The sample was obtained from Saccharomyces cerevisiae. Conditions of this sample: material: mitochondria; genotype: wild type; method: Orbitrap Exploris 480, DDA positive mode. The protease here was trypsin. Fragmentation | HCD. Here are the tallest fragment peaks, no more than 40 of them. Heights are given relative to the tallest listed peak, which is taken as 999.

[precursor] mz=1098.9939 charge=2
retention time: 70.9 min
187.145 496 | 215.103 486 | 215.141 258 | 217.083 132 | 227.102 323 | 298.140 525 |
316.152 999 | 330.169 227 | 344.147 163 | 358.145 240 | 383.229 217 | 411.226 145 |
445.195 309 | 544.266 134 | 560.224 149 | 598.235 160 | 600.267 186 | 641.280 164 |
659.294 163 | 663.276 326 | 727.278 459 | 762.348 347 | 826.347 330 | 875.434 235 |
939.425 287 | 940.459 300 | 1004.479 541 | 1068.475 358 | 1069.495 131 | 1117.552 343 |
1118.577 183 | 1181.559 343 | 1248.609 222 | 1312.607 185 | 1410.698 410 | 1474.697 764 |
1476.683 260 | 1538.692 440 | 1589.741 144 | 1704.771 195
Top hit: VDTIDDPEMLELVEM(+15.99)EM(+15.99)R
Chance of being right: 0.99
Elemental formula: C90H149N21O36S3; Theoretical neutral mass: 2195.9636 Da; Precursor mass error: +4.4 ppm; Explained intensity: 79%; Bond coverage: 11 of 17; Protein: Elongation factor Tu, mitochondrial (TUF1, P02992); Taxon: Saccharomyces cerevisiae; Measured neutral mass: 2195.973 Da
Assignments:
- int(TI-CO), 187.145
- b2, 215.103
- int(TI), 215.141
- int(DT), 217.083
- int(PE), 227.102
- b3-H2O, 298.140
- b3, 316.152
- int(DTI), 330.169
- int(IDD), 344.147
- int(PEM), 358.145
- b4-H2O, 411.226
- int(DTID), 445.195
- b5, 544.266
- y4, 598.235
- b6-H2O, 641.280
- b6, 659.294
- y5-CH4SO, 663.276
- y5, 727.278
- y6-CH4SO, 762.348
- y6, 826.347
- y7-CH4SO, 875.434
- y7, 939.425
- y8-CH4SO, 1004.479
- y8, 1068.475
- y9, 1181.559
- y10-CH4SO, 1248.609
- y10, 1312.607
- y12-CH4SO, 1474.697
- y12, 1538.692